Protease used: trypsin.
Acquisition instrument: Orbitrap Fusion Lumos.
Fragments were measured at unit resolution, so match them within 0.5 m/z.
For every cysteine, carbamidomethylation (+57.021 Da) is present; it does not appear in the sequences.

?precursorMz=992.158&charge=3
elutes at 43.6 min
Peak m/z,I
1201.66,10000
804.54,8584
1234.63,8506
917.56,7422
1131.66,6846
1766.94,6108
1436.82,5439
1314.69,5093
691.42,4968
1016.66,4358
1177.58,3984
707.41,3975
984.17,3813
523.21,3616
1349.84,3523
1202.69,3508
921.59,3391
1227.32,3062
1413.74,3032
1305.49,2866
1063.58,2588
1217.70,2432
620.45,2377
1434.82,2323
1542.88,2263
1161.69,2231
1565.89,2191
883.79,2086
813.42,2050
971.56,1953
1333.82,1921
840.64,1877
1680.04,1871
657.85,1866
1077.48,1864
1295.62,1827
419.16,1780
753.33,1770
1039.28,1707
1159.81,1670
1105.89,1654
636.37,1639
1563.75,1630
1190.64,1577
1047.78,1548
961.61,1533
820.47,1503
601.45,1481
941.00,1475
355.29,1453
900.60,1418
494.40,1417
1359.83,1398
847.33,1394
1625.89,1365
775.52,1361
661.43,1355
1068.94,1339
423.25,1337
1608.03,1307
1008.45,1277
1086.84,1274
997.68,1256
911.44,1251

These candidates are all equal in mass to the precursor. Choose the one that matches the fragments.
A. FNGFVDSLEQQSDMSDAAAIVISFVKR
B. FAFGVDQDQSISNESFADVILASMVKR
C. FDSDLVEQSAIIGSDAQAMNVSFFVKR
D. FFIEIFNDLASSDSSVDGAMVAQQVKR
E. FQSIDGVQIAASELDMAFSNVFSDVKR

Option B.

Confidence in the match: 99%
Peak assignments:
  423.25 b(4)
  620.45 y(5)
  691.42 y(6)
  804.54 y(7)
  813.42 b(15)^2
  840.64 y(15)^2
  883.79 y(16)^2
  900.60 y(8)-NH3
  917.56 y(8)
  941.00 y(17)^2
  984.17 y(18)^2
  1008.45 b(9)
  1016.66 y(9)
  1039.28 y(19)-H2O^2
  1105.89 y(20)^2
  1131.66 y(10)
  1190.64 b(11)-H2O
  1202.69 y(11)
  1227.32 y(22)^2
  1295.62 b(12)
  1305.49 y(24)^2
  1349.84 y(12)
  1436.82 y(13)
  1565.89 y(14)
  1680.04 y(15)
  1766.94 y(16)